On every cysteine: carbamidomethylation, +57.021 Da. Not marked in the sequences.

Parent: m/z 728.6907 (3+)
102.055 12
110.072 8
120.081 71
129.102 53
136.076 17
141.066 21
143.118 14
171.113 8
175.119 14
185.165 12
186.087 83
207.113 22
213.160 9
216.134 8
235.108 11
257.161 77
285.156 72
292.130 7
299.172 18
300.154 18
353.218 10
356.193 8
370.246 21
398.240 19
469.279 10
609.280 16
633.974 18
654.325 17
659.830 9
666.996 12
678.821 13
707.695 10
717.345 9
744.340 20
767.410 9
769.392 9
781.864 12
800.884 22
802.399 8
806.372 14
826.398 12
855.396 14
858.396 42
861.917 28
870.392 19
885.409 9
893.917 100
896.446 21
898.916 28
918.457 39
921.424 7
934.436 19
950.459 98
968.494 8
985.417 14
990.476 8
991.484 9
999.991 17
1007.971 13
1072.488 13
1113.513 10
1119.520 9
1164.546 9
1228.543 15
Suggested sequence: GGAVLADIMKDKDNFWM[+15.9949]TR
Match confidence: 99%
Monoisotopic mass: 2183.0503 Da | Bonds covered: 13 of 18 | Protein: Actin-related protein 2 (ACTR2, P61160) | Organism: Homo sapiens | Neutral mass: 2183.050 Da | Order taken from the database: G1-A3, N14-F15, W16-T18
Fragment matches:
mz,ion
120.08,imm F
143.12,internal-AV-CO
171.11,internal-AV
175.12,y1
185.17,internal-VL-CO
186.09,b3
213.16,internal-VL
257.16,a4
285.16,b4
300.15,internal-LAD
370.25,a5
398.24,b5
469.28,b6
609.28,y4
667.00,y16(3+)
678.82,y10(2+)
744.34,y11(2+)
800.88,y12(2+)
826.40,y13-CH4SO(2+)
858.40,y13(2+)
861.92,y14-CH4SO(2+)
870.39,y6
885.41,y14-NH3(2+)
893.92,y14(2+)
918.46,y15-CH4SO(2+)
921.42,y7-CH4SO
950.46,y15(2+)
985.42,y7
991.48,y16-NH3(2+)
999.99,y16(2+)
1113.51,y8
1164.55,y9-CH4SO
1228.54,y9

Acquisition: Taxon: Homo sapiens. Experimental condition: extract: K-GG peptide immunoprecipitation. Fragmentation used: HCD.